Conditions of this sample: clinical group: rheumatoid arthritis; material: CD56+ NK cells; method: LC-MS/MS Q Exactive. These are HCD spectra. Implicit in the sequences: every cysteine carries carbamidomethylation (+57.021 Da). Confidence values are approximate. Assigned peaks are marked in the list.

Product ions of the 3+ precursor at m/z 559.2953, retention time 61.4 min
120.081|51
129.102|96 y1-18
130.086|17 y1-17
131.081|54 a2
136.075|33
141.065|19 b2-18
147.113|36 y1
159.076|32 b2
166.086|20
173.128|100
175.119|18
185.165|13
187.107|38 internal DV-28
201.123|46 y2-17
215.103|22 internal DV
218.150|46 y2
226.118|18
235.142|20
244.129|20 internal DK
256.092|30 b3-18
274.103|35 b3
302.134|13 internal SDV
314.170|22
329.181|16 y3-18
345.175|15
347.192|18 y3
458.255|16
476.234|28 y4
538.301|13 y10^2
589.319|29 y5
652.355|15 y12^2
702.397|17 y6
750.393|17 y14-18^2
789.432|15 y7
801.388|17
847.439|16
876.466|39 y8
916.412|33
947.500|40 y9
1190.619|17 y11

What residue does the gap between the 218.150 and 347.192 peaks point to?
The two peaks differ by 129.042; this matches glutamate (E), residue mass 129.043.

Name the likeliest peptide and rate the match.
ASDVLDKASSLIEEAK - 99%

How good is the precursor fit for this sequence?
Expected m/z 559.2965; deviation -2.1 ppm.

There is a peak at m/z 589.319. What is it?
Ion: y5. m/z: 589.319. Corresponds to the last 5 residues (IEEAK), charge 1+.

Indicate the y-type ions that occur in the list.
y1, y2, y3, y4, y5, y6, y7, y8, y9, y10, y11 and y12.

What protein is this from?
Talin-1 (TLN1, Q9Y490), residues 1155 to 1170.